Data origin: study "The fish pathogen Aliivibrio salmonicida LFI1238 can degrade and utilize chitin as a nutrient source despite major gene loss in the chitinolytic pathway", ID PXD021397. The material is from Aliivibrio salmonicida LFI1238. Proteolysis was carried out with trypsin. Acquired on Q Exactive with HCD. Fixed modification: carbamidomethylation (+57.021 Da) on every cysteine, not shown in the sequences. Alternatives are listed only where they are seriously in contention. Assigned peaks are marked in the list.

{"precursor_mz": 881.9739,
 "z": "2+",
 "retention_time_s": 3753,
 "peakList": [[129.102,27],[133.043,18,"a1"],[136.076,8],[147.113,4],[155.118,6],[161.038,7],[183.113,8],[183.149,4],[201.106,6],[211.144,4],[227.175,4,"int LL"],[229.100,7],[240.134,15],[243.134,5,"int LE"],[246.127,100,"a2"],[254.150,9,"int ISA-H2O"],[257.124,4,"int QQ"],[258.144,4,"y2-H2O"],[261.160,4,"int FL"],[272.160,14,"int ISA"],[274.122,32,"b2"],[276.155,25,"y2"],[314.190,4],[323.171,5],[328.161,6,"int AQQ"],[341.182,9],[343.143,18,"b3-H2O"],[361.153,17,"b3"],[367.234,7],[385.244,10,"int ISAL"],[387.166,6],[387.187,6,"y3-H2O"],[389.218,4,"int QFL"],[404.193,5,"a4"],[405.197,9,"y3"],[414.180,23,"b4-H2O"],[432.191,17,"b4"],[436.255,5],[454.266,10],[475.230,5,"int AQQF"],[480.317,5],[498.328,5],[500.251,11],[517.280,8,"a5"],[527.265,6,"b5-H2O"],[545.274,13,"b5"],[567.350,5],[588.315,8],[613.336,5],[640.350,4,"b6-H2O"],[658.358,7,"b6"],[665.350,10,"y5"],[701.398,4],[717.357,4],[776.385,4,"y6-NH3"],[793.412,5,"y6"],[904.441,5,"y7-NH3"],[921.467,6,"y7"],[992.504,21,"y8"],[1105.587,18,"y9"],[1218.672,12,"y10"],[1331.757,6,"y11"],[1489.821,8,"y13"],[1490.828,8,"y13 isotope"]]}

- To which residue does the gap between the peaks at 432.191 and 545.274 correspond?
  Peak-to-peak difference 113.083; matches leucine or isoleucine (L/I), residue mass 113.084.

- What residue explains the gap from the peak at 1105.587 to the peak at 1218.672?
  Taking the difference yields 113.085, in agreement with leucine or isoleucine (L/I), residue mass 113.084.

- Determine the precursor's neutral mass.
  Computed: 1761.933 Da. Method: (m/z − 1.00728) × 2.

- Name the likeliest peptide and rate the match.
  CISALLLAQQFLEKE
P(correct): 0.99
Other possibilities: none

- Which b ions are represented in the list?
  b2, b3, b4, b5 and b6.

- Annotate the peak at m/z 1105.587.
  The ion y9 accounts for m/z 1105.587: the last 9 residues (LAQQFLEKE), charge 1+.

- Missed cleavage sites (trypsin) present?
  Count: 1. Location: after K14.